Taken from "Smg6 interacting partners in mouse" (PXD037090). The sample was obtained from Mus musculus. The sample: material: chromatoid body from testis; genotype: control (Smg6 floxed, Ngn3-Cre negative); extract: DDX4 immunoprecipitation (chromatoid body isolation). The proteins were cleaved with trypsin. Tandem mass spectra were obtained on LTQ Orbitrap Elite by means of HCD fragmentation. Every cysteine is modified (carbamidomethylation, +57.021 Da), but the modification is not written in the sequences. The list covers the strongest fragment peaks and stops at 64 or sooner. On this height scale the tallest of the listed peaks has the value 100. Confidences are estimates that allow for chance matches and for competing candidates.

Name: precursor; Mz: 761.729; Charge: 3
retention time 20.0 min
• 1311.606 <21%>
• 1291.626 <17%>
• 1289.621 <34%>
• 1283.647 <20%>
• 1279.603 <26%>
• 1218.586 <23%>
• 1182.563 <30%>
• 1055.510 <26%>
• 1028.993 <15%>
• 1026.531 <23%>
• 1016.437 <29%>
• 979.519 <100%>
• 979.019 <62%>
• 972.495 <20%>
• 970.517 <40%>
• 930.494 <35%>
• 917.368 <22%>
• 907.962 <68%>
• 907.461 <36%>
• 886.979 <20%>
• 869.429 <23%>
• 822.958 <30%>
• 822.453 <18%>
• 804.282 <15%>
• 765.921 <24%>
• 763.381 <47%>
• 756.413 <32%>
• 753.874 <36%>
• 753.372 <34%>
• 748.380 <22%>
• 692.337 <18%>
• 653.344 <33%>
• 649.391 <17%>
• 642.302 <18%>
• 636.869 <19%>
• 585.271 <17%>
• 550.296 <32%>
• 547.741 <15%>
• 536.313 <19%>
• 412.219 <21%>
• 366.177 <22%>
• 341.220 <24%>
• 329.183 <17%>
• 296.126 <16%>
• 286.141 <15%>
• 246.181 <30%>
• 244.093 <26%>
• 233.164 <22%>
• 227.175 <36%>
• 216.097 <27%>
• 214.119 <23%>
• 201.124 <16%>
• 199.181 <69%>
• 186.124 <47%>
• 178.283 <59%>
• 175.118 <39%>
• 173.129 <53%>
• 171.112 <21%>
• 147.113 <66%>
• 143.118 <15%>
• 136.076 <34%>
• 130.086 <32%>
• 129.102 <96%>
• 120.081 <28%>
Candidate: IINEPTAAAIAYGLDKGSHGER
Est. probability: 90%
Formula: C99H159N29O33
Intensity explained: 27%
Backbone bonds with an ion: 9 of 21
Observed mass: 2282.165 Da
Assigned peaks:
mz,ion
136.076,Imm-Y
175.118,y1
199.181,a2
214.119,int AAA
227.175,b2
286.141,int GLD
341.220,b3
412.219,int PTAAA
585.271,y5
642.302,y6
753.372,y7-NH3
907.461,y18++
907.962,y18++ isotope
1028.993,y20++
1055.510,y10
1218.586,y11
1289.621,y12